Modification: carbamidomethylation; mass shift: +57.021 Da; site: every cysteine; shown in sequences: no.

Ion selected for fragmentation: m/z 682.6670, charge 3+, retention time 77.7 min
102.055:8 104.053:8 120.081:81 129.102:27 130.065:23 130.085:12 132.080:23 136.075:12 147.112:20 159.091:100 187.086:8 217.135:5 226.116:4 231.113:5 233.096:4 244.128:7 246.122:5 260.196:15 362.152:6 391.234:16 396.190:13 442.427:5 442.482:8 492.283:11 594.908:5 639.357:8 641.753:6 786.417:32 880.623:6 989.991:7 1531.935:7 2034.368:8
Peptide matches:
* KDVLTEADDSWFFTMLK	highly likely
PTMs: none; Molecular formula: C94H140N20O29S; Intensity explained: 71%; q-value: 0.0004; Protein: Methyl-accepting transducer domain-containing protein (HMPREF9195_01972, A0AA87NPC6); Location: 127-143; Observed mass: 2044.979 Da; Residues whose order the peaks leave open: K1-D2, V3-W11
Labelled peaks: Imm-E (102.06), Imm-M (104.05), Imm-F (120.08), y1-H2O (129.10), y1-NH3 (130.09), y1 (147.11), Imm-W (159.09), b2-H2O (226.12), internal TM (233.10), b2 (244.13), y2 (260.20), y3 (391.23), internal FFT (396.19), y4 (492.28), y6 (786.42)

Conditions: Sample details: material: cell pellet. Proteins were proteolysed with trypsin. Spectra were acquired on Q Exactive.